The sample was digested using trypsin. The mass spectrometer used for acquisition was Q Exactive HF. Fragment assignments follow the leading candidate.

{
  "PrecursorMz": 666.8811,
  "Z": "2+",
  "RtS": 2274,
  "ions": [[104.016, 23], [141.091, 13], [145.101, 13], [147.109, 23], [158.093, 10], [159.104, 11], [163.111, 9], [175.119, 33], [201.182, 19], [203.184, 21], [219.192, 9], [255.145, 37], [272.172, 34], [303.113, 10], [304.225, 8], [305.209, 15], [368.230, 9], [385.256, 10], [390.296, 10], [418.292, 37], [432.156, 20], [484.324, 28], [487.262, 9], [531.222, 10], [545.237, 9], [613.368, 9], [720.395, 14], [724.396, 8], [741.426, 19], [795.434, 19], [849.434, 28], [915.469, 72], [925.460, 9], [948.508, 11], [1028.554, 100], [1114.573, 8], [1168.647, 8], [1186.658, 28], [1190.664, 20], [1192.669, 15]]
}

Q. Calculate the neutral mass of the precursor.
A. The value is 1331.748 Da, the product of (m/z − 1.00728) and 2.

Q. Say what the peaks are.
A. y1 +R = 175.119, y2 +P = 272.172, y3 +L = 385.256, y4 +V = 484.324, y5 +E = 613.368, y6 +Q = 741.426, y7 +C(+71.04) = 915.469, b1 +(+304.21)-I = 418.292, b3 +C(+71.04)Q = 720.395, b4 +E = 849.434, b5 +V = 948.508, y1-NH3 = 158.093, y2-NH3 = 255.145, y3-NH3 = 368.230, y6-NH3 = 724.396, a1 = 390.296, int(C(+71.04)Q) = 303.113, int(C(+71.04)QE) = 432.156, int(C(+71.04)QEV) = 531.222

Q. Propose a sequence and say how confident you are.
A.
  (+304.21)-IC(+71.04)QEVLPR - 90%

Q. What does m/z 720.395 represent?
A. The ion b3 accounts for m/z 720.395: the first 3 residues (ICQ), charge 1+.

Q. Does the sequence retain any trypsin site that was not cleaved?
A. No, none.

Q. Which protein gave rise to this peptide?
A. NIPSNAP domain-containing protein (A0A8C2REN5), residues 100 to 107 (not unique: other genes encoding it, 1).